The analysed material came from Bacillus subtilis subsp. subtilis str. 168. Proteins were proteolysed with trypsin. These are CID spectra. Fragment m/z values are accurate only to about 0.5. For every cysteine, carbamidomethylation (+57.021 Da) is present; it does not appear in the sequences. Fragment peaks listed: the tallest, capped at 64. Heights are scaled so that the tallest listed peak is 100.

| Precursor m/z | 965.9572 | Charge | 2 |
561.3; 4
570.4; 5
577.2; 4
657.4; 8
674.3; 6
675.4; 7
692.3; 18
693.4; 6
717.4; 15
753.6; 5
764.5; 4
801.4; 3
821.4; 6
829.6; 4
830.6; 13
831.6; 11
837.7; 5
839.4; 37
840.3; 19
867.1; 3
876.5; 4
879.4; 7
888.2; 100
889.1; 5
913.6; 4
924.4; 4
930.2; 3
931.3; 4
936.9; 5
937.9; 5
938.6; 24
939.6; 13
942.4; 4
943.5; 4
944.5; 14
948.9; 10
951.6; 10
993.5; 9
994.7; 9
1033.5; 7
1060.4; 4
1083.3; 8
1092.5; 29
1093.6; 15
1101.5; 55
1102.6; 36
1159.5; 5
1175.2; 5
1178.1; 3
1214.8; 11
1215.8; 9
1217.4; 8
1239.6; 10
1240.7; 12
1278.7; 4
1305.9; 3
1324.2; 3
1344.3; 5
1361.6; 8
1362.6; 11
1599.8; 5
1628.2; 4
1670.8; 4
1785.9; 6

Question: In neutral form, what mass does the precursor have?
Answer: Take the m/z, subtract 1.00728, multiply what remains by 2, and you get 1929.900 Da.

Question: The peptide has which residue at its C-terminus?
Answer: The residue is lysine (K).

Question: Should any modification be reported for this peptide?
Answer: Yes. Modification(s): carbamylation on the N-terminus.

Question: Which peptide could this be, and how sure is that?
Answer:
1. [Carbamyl]-IIGNEFIYVFDDEADK (prob. 0.90)

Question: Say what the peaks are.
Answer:
| m/z | ion |
|---|---|
| 888.2 | y15^2 |
| 1101.5 | y9 |
| 839.4 | y7 |
| 1102.6 | y9 iso1 |
| 1092.5 | b9 |
| 938.6 | y8 |
| 840.3 | y7 iso1 |
| 692.3 | y6 |
| 717.4 | b6 |
| 1093.6 | b9 iso1 |
| 939.6 | y8 iso1 |
| 830.6 | b7 |
| 1214.8 | y10 |
| 1239.6 | b10 |
| 1215.8 | y10 iso1 |
| 993.5 | b8 |
| 1361.6 | y11 |
| 821.4 | y7-H2O |
| 693.4 | y6 iso1 |
| 674.3 | y6-H2O |
| 570.4 | b5 |
| 577.2 | y5 |

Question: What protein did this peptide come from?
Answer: GMP synthase [glutamine-hydrolyzing] (guaA, P29727), residues 301 to 316.